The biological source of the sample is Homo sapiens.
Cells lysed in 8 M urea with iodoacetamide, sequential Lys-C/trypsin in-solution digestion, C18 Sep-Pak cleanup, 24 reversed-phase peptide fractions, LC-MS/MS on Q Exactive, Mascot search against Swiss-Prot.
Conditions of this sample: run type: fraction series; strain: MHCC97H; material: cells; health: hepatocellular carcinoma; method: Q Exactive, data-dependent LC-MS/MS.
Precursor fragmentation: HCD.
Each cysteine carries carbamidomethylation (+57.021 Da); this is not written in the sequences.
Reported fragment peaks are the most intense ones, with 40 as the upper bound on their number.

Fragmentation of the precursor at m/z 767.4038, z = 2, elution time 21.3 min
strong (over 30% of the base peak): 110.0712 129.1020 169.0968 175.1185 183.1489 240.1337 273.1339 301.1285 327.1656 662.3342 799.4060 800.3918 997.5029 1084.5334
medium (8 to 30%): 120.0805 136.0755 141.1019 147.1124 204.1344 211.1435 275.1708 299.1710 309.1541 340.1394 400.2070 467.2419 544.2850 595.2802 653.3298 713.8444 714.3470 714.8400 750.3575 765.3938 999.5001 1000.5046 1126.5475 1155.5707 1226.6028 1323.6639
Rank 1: PIPAASPTPASPASNR
Chance of being right: 99%
PTMs: none
Elemental formula: C66H108N20O22
Monoisotopic mass: 1532.7947 Da
Mass error: -1.1 ppm
Protein match: Ataxin-2 (ATXN2, Q99700)
Residues: 723-738
Species: Homo sapiens
Measured neutral mass: 1532.793 Da
Fragment annotation: y1 = 175.1185, a2 = 183.1489, b2 = 211.1435, internal PAA = 240.1337, internal PAAS = 327.1656, y8(2+) = 400.2070, y5 = 544.2850, y14-H2O(2+) = 653.3298, y14(2+) = 662.3342, y8 = 799.4060, y10 = 997.5029, y11 = 1084.5334, y12 = 1155.5707, y13 = 1226.6028, y14 = 1323.6639